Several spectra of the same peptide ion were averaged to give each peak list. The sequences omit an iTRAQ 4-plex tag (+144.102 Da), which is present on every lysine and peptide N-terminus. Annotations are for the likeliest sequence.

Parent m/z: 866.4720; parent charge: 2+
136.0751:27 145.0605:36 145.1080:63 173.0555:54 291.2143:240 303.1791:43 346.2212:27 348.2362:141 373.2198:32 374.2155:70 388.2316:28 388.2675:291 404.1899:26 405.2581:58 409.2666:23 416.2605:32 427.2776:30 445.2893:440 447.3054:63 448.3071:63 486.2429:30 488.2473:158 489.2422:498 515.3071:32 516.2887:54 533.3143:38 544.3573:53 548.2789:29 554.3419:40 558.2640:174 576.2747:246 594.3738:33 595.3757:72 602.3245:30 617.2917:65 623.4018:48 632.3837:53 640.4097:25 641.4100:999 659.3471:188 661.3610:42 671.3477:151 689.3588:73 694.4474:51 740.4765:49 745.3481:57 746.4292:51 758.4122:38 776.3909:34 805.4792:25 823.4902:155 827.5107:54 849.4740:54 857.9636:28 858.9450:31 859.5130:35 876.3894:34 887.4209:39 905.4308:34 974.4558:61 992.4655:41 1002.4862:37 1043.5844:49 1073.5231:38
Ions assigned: 291.2143 is y1 +K; 388.2675 is y2 +P; 445.2893 is y3 +G; 544.3573 is y4 +V; 641.4100 is y5 +P; 740.4765 is y6 +V; 827.5107 is y7 +S; 1043.5844 is y9 +SE; 303.1791 is b2 +SA; 374.2155 is b3 +A; 489.2422 is b4 +D; 576.2747 is b5 +S; 689.3588 is b6 +I; 776.3909 is b7 +S; 905.4308 is b8 +E; 992.4655 is b9 +S; 427.2776 is y3-18; 405.2581 is y7-18^2+; 558.2640 is b5-18; 671.3477 is b6-18; 887.4209 is b8-18; 974.4558 is b9-18; 1073.5231 is b10-18; 346.2212 is a3; 548.2789 is a5; 661.3610 is a6; 857.9636 is prec-17^2+; 145.1080 is whole tag
Match: SAADSISESVPVGPK, probability 99%
Modified residues: only the fixed ones
Elemental formula: C69[13C]6H126N18[15N]2O26
Matched intensity: 67%
Bond coverage: 13 of 14
Order not shown by the fragments: S1-A2

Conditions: The sample is from Plasmodium falciparum. The fragmentation method was HCD.